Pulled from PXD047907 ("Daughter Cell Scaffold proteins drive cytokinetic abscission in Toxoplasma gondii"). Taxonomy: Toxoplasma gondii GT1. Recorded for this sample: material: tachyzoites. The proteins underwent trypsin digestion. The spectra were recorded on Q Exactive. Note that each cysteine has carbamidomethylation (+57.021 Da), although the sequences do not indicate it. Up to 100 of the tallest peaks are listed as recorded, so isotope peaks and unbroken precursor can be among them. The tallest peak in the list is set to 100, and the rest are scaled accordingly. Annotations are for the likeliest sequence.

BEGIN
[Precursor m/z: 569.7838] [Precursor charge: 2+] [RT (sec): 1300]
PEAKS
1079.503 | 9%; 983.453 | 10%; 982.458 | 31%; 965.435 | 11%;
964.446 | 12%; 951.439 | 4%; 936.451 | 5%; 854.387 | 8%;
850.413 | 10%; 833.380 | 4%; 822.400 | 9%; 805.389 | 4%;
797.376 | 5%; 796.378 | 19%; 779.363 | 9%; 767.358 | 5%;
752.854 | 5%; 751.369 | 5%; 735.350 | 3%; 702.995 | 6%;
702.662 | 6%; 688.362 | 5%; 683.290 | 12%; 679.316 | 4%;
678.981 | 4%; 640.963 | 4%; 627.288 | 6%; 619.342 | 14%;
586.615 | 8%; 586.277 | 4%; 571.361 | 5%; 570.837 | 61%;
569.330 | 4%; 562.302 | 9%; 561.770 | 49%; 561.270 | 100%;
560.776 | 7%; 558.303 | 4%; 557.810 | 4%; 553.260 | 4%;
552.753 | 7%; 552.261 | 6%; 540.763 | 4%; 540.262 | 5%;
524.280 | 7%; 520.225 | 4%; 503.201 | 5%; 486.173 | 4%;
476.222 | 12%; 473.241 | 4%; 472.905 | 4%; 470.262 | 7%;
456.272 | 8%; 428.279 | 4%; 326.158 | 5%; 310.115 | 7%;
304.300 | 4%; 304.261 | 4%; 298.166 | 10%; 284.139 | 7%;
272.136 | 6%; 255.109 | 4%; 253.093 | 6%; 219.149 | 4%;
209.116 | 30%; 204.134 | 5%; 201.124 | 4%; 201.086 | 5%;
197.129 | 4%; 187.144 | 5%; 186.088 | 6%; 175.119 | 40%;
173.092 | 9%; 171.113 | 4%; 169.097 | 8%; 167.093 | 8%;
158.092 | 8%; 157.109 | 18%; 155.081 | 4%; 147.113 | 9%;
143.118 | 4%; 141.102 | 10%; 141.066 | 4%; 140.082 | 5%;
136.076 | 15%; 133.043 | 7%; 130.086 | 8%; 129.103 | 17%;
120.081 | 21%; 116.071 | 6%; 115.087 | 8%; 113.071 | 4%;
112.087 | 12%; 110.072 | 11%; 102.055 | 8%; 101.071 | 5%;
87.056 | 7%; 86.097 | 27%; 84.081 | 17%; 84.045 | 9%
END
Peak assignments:
- 175.119: y1 +R
- 520.225: y4 +CAN
- 683.290: y5 +Y
- 796.378: y6 +I
- 982.458: y7 +W
- 456.272: b3 +RWI
- 619.342: b4 +Y
- 779.363: b5 +C
- 850.413: b6 +A
- 964.446: b7 +N
- 157.109: y1-H2O
- 158.092: y1-NH3
- 272.136: y2-NH3
- 503.201: y4-NH3
- 965.435: y7-NH3
- 326.158: b2-NH3
- 833.380: b6-NH3
- 428.279: a3
- 751.369: a5
- 936.451: a7
- 560.776: precursor-H2O^2
- 561.270: precursor-NH3^2
- 86.097: imm(L/I)
- 87.056: imm(N)
- 112.087: imm(R-NH3)
- 133.043: imm(C(cam))
- 136.076: imm(Y)
- 561.770: precursor-NH3^2+i
- 797.376: y6+i
Proposed sequence: RWIYCANR
Match probability: 99%
Next best: none
Precursor error: +2.5 ppm; Matched intensity: 46%; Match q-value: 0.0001; From protein: Alpha-1,4 glucan phosphorylase (TGGT1_310670, S7UT34); Location: 537-544; Measured neutral mass: 1137.553 Da